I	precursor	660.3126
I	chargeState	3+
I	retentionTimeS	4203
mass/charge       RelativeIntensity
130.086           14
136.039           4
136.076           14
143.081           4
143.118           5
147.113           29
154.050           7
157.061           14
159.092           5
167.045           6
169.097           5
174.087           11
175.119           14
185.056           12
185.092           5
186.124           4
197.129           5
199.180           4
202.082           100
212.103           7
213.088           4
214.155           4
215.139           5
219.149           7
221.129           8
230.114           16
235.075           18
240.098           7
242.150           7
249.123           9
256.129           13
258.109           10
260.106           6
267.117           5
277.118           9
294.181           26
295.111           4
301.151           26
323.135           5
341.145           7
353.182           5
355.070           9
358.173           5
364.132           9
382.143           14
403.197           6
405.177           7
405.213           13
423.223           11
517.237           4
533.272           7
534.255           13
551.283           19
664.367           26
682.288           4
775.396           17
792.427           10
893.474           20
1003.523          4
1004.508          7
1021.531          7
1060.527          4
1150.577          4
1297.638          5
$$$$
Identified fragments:
147.113: y1 +K
294.181: y2 +F
423.223: y3 +E
551.283: y4 +Q
664.367: y5 +I
792.427: y6 +Q
893.474: y7 +T
1021.531: y8 +Q
1150.577: y9 +E
1297.638: y10 +F
202.082: b2 +SN
301.151: b3 +V
682.288: b6 +FSM[Oxidation]
130.086: y1-NH3
405.213: y3-H2O
533.272: y4-H2O
534.255: y4-NH3
775.396: y6-NH3
1003.523: y8-H2O
1004.508: y8-NH3
185.056: b2-NH3
517.237: b5-H2O
174.087: a2
212.103: internal QT-H2O
214.155: internal QI-CO
230.114: internal QT
235.075: internal SM[Oxidation]
240.098: internal EQ-H2O
242.150: internal QI
249.123: internal FE-CO
258.109: internal EQ
267.117: internal M[Oxidation]F-CO
277.118: internal FE
295.111: internal M[Oxidation]F
358.173: internal QTQ
364.132: internal FSM[Oxidation]-H2O
382.143: internal FSM[Oxidation]
405.177: internal FEQ
Peptide call: SNVFSM[Oxidation]FEQTQIQEFK, 0.99
Calculated monoisotopic mass: 1977.9142 Da
Mass error: +0.9 ppm
Bond coverage: 12 of 15
Protein match: Myosin regulatory light chain 2, ventricular/cardiac muscle isoform (MYL2, P10916)
Order taken from the database: S1-N2, F4-M6

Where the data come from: organism=Homo sapiens. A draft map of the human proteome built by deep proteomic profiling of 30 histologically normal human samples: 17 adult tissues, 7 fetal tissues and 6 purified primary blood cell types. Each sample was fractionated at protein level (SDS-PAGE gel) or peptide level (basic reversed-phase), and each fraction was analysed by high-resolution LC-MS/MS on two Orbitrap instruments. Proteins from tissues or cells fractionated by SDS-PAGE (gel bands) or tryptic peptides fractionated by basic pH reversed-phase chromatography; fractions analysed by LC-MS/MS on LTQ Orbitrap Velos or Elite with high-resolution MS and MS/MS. Recorded for this sample: clinical group: histologically normal; time: fetal; material: heart; extract: SDS-PAGE gel protein fractionation; method: gel fractionation, LTQ Orbitrap Velos; fraction: 22. Fragment ions were generated by HCD.